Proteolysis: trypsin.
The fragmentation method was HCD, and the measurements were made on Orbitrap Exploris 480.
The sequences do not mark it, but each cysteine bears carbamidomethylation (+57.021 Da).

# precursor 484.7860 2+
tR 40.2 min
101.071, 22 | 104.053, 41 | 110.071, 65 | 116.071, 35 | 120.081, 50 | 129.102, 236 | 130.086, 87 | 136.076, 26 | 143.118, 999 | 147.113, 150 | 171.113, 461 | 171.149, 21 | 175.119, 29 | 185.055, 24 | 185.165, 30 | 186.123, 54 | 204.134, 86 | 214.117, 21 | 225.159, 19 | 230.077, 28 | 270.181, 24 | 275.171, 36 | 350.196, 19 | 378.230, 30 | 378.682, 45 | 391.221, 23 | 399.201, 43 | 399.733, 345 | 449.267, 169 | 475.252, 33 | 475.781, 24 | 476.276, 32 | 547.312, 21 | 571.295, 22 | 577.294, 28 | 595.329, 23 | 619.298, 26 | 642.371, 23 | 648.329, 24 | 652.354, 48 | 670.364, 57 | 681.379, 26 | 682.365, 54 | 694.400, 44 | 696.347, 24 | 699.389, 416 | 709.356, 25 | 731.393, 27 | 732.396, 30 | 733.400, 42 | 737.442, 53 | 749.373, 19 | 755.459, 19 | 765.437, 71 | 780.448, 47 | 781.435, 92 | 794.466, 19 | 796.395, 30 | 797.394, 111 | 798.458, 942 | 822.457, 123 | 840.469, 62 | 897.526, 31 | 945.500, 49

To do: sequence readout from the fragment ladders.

Precursor m/z = 484.7860, charge = 2+, neutral mass = 967.557 Da.

y ions in order from the C-terminus, measured from water plus a proton (19.018):
y1 147.113: +128.095 = K
y2 204.134: +57.021 = G
y3 275.171: +71.037 = A
y(n) 642.371: +367.200 = unidentified residues
y(n) 699.389: +57.018 = G
y(n) 798.458: +99.069 = V
y(n) 897.526: +99.068 = V
The gap from the last y ion to the whole peptide (MH+) is 71.04, which corresponds to A

Start at 1.007 (a proton) and follow the b series from the N-terminus:
b2 171.113: +170.106 = a gap consistent with A + V, or G + L/I
b3 270.181: +99.068 = V
b(n) 694.400: +424.219 = unidentified residues
b(n) 765.437: +71.037 = A
b(n) 822.457: +57.020 = G
MH+ minus water minus the last b ion: 128.10 = K

What the steps support is AVVG[gap 367.200]AGK; they leave the rest open.

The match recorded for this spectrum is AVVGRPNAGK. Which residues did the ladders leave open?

RPN accounts for the 367.200 gap (calc. 367.197).
Whole peptide: calculated 967.556 Da, measured 967.557.

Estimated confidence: 99%
Annotated peaks: 129.102 -> y1-H2O, 130.086 -> y1-NH3, 143.118 -> a2, 147.113 -> y1, 171.113 -> b2, 186.123 -> y2-H2O, 204.134 -> y2, 270.181 -> b3, 275.171 -> y3, 350.196 -> y7++, 391.221 -> y8-NH3++, 399.733 -> y8++, 449.267 -> y9++, 475.781 -> precursor-H2O++, 476.276 -> precursor-NH3++, 642.371 -> y6, 682.365 -> y7-NH3, 694.400 -> b7, 699.389 -> y7, 737.442 -> a8, 765.437 -> b8, 781.435 -> y8-NH3, 794.466 -> a9, 798.458 -> y8, 822.457 -> b9, 897.526 -> y9